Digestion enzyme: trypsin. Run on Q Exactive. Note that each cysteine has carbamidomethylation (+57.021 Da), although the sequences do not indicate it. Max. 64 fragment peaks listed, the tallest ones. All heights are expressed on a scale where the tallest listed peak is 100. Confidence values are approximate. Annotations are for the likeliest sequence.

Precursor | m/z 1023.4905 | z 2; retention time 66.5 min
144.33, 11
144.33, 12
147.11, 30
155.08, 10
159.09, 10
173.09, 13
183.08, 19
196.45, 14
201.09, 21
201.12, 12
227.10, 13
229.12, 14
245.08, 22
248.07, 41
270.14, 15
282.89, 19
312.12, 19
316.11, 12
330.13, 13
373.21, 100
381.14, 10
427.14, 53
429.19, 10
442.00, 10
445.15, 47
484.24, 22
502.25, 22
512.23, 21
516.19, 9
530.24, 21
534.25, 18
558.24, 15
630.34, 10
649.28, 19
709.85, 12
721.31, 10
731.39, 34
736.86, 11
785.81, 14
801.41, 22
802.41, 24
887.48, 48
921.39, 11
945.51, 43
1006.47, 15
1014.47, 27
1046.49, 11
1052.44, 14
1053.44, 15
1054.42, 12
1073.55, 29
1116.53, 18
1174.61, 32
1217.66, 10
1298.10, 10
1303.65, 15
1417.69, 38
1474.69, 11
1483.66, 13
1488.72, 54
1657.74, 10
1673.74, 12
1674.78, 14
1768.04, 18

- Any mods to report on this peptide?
  No modifications to list.

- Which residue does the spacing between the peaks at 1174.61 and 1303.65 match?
  Subtraction gives 129.04, which matches the residue mass of glutamate (E) (129.04).

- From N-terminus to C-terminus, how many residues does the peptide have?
  Residues: 18.

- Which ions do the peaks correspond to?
  y1 (147.11), y3 (373.21), y4 (502.25), y5 (630.34), y6 (731.39), y8 (887.48), y9 (1073.55), y10 (1174.61), y11 (1303.65), y12 (1417.69), y13 (1488.72), y14^2 (801.41), b2 (201.09), b3 (330.13), b4 (445.15), b5 (558.24), y4-H2O (484.24), b2-H2O (183.08), b3-H2O (312.12), b4-H2O (427.14), a2 (173.09), a5 (530.24), precursor-H2O^2 (1014.47), int VT (201.12), int EP (227.10), int DI (229.12), int ED (245.08), int AED (316.11), int AEDI (429.19), Imm-W (159.09)

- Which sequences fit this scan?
  EAEDIANETWGVTKEPEK (prob. 99%)

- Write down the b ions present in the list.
  b2, b3, b4 and b5.

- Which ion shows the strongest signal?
  The identity of the m/z 373.21 peak is y3: the last 3 residues (PEK), charge 1+.